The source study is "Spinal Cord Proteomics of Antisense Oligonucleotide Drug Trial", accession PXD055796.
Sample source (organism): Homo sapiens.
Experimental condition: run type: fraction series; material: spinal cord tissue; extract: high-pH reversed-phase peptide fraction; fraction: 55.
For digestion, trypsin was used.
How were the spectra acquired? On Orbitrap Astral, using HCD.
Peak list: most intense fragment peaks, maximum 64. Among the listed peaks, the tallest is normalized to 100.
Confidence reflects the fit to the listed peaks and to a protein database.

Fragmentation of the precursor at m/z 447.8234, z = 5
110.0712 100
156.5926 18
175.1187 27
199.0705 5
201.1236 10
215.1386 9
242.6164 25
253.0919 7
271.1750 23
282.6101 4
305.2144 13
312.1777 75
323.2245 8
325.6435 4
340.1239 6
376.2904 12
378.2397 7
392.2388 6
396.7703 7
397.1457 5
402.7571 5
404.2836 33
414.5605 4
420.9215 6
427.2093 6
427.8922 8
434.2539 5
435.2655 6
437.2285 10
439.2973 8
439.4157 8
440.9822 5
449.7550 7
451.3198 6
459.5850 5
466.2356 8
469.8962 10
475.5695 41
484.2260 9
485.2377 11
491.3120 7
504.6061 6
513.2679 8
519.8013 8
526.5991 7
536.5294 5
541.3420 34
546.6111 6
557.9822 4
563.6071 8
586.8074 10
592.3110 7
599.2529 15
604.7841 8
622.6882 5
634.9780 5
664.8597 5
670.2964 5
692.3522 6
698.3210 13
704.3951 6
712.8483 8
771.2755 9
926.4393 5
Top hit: [TMTpro]-VHLENMGSHDIVDGN[Deamidated]HR (almost certain)
Precursor mass error: -0.8 ppm | Matched intensity: 66% | Backbone bonds with an ion: 12 of 16 | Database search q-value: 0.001
Peak assignments: {"imm(H)": 110.0712, "y2": 312.1777, "b10^3": 475.5695, "b2": 541.3420, "b1": 404.2836, "y1": 175.1187, "y4^2": 242.6164, "b2^2": 271.1750, "y2^2": 156.5926, "y5": 599.2529, "y6": 698.3210, "cleaved tag": 305.2144, "a1": 376.2904, "b9^3": 437.2285, "b8^2": 586.8074, "y4": 484.2260, "b11^3": 513.2679, "b10^2": 712.8483, "internal HD": 253.0919, "b4^2": 392.2388, "internal SHD": 340.1239, "y3": 427.2093, "internal GSHD": 397.1457, "y8": 926.4393}